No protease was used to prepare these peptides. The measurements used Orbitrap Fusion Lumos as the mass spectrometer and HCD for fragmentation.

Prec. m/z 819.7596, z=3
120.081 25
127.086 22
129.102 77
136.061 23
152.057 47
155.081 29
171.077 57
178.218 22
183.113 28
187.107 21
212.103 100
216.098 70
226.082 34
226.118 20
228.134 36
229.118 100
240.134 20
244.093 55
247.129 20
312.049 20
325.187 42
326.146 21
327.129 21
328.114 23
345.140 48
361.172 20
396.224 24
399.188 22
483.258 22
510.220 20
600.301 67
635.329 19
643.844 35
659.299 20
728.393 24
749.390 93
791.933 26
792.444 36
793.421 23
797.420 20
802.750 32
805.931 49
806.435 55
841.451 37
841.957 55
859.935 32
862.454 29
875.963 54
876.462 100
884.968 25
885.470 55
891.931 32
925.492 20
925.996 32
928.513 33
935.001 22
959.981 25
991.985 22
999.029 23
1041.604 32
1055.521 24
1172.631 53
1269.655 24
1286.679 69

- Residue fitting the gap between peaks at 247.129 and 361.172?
  Measured gap 114.043 versus residue mass 114.043: a match to asparagine (N).

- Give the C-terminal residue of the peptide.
  Valine (V)

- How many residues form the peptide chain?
  Number of residues: 22.

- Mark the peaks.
  247.129 = y2 +EV, 361.172 = y3 +N, 600.301 = b5, 728.393 = b6 +K, 928.513 = b8 +TV, 1041.604 = b9 +L, 1172.631 = b10 +M, 1286.679 = b11 +N, 643.844 = b11^2, 749.390 = b13^2 +PN, 805.931 = b14^2 +I, 841.451 = b15^2 +A, 884.968 = b16^2 +S, 229.118 = y2-H2O, 240.134 = b2-H2O, 1269.655 = b11-NH3, 635.329 = b11-NH3^2, 797.420 = b14-NH3^2, 875.963 = b16-H2O^2, 876.462 = b16-NH3^2, 925.492 = b17-H2O^2, 925.996 = b17-NH3^2, 325.187 = int. PNI, 326.146 = int. NPN, 327.129 = int. TNE-H2O, 345.140 = int. TNE, 396.224 = int. PNIA, 483.258 = int. PNIAS, 806.435 = b14^2 13C, 841.957 = b15^2 13C

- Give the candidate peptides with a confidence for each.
  KEENVKTVLMNPNIASVQTNEV - confident, 99%

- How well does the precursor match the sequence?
  theoretical_mz=819.7600; error=-0.5 ppm.

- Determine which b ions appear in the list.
  b5, b6, b8, b9, b10, b11, b13, b14, b15 and b16.

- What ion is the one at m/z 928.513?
  m/z 928.513 is identified as b8, representing the first 8 residues (KEENVKTV), charge 1+.

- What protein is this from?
  Carbamoyl-phosphate synthase [ammonia], mitochondrial (CPS1, P31327), residues 453 to 474.